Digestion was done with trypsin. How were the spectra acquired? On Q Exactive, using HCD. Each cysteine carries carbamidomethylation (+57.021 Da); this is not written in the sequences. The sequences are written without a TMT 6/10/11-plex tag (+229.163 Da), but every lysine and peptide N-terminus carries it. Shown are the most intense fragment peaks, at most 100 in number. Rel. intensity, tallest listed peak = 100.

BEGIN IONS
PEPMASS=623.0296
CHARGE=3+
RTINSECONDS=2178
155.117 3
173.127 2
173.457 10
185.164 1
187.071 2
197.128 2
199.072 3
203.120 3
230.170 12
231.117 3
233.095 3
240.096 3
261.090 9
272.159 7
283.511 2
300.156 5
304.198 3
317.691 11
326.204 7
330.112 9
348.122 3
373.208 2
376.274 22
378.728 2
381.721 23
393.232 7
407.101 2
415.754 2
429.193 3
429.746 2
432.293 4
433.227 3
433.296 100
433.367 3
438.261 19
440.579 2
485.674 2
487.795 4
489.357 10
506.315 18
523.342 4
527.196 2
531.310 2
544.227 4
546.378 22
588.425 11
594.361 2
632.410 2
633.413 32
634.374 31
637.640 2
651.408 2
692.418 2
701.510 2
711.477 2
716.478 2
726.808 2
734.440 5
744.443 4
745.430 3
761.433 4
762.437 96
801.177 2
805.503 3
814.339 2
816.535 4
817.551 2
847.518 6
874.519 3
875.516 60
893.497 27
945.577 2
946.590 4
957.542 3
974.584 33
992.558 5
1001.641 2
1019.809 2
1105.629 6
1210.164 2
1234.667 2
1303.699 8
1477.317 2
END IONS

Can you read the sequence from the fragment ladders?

A precursor at m/z 623.0296 with charge 3+ means a neutral mass of 1866.067 Da.

Here is the y series, read from the C-terminus and starting from water plus a proton (19.018):
y1 376.274: +357.256 = K(+229.16)
y2 433.296: +57.022 = G
y3 546.378: +113.082 = L/I
y4 633.413: +87.035 = S
y6 893.497: +260.084 = maybe E + M; order not shown
y7 992.558: +99.061 = V
Difference between MH+ and the last y ion: 874.52 = an unresolved gap

b-ion ladder, read starting at the N-terminus, from a single proton (1.007):
b1 393.232: +392.225 = Y with the terminal +229.16
b2 506.315: +113.083 = L/I
b3 634.374: +128.059 = Q
b4 762.437: +128.063 = Q
b5 875.516: +113.079 = L/I
b6 974.584: +99.068 = V
b7 1105.629: +131.045 = M
b8 1234.667: +129.038 = E

Spectrum assigned to YLQQLVMESLGK (calc. 1866.069 Da). Caveat: nothing in these steps tells L from I.

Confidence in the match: 99%
Matched peaks: [(203.120, "internal VM-CO"), (230.170, "cleaved tag"), (231.117, "internal VM"), (233.095, "internal ME-CO"), (261.090, "internal ME"), (330.112, "internal MES-H2O"), (348.122, "internal MES"), (376.274, "y1"), (393.232, "b1"), (433.296, "y2"), (506.315, "b2"), (546.378, "y3"), (633.413, "y4"), (634.374, "b3"), (734.440, "a4"), (744.443, "y5-H2O"), (745.430, "y5-NH3"), (762.437, "b4"), (847.518, "a5"), (875.516, "b5"), (893.497, "y6"), (946.590, "a6"), (974.584, "b6"), (992.558, "y7"), (1105.629, "b7"), (1234.667, "b8"), (1303.699, "b9-H2O")]